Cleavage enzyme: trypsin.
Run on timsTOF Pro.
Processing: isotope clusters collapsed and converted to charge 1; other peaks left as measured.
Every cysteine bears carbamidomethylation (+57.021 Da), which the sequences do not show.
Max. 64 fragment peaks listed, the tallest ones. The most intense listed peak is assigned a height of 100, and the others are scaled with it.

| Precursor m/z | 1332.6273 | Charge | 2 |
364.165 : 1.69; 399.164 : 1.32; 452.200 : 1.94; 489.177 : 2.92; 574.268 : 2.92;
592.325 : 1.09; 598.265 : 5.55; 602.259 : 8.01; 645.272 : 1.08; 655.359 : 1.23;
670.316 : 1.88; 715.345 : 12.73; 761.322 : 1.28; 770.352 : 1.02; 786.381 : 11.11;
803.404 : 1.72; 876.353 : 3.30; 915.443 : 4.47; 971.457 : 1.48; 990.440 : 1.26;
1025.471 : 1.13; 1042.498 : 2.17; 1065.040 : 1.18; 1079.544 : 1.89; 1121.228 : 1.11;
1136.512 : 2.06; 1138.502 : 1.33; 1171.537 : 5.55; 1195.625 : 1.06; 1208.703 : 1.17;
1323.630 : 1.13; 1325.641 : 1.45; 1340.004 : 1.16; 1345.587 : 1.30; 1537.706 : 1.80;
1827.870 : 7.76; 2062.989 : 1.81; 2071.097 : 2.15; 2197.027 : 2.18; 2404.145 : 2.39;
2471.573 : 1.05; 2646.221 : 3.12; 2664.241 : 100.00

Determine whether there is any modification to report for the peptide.
No, none.

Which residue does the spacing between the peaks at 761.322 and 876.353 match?
Gap: 115.031 | Match: aspartate (D) | Residue mass: 115.027

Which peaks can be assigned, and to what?
| m/z | ion |
|---|---|
| 364.17 | y_3 |
| 489.18 | b_4 |
| 574.27 | a_5 |
| 598.27 | y_5 |
| 602.26 | b_5 |
| 715.35 | b_6 |
| 761.32 | y_6 |
| 786.38 | b_7 |
| 876.35 | y_7 |
| 971.46 | b_9 |
| 1025.47 | b_10-NH3 |
| 1042.50 | b_10 |
| 1079.54 | y_19-H2O++ |
| 1136.51 | y_9 |
| 1171.54 | b_11 |
| 1323.63 | prec-H2O++ |
| 2062.99 | y_18 |
| 2197.03 | b_19-NH3 |
| 2664.24 | prec |

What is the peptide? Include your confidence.
CVNDILAQGAEPLFFLDYFSCGK
Reliability: 0.99

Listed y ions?
y3, y5, y6, y7, y9 and y18.